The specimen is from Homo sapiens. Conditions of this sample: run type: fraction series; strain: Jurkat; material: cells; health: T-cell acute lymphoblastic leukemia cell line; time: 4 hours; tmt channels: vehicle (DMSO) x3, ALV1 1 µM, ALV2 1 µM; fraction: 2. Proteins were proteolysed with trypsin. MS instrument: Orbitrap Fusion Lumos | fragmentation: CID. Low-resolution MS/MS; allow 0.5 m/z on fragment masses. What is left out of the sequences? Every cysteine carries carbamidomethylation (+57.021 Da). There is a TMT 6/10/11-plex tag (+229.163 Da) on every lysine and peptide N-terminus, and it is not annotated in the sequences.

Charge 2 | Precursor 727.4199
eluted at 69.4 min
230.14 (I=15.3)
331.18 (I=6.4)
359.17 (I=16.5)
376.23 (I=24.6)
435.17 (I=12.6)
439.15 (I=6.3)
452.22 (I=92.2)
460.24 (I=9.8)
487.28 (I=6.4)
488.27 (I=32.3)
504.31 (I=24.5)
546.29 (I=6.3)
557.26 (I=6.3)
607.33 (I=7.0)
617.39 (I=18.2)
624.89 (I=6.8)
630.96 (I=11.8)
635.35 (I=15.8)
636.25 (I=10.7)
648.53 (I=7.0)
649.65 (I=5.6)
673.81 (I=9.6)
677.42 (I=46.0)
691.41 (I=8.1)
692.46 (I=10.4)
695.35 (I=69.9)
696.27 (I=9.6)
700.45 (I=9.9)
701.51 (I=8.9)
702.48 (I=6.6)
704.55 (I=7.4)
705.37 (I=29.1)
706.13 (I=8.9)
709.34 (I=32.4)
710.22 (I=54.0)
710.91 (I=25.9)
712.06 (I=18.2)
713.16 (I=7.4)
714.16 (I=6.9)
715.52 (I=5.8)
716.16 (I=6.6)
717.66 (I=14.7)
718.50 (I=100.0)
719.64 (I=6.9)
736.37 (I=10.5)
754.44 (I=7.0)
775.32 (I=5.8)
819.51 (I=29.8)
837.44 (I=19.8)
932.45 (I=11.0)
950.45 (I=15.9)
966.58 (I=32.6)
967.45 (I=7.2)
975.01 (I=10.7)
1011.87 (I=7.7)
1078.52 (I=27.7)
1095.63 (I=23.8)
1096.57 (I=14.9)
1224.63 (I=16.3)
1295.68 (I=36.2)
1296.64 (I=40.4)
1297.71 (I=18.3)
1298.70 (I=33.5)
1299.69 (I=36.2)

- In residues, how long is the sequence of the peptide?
  It has 8 residues.

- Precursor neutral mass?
  Multiplying (m/z − 1.00728) by 2 gives a neutral mass of 1452.825 Da.

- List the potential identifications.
  EEFTTLQK (high)

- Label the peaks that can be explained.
  - y(1)+, 376.23
- y(2)+, 504.31
- y(3)+, 617.39
- y(5)+, 819.51
- y(6)+, 966.58
- y(7)+, 1095.63
- b(1)+, 359.17
- b(2)+, 488.27
- b(3)+, 635.35
- b(4)+, 736.37
- b(5)+, 837.44
- b(6)+, 950.45
- b(7)+, 1078.52
- y(2)-NH3+, 487.28
- y(4)-H2O+, 700.45
- b(6)-H2O+, 932.45
- a(1)+, 331.18
- a(2)+, 460.24
- a(3)+, 607.33
- y(6)+ isotope, 967.45
- y(7)+ isotope, 1096.57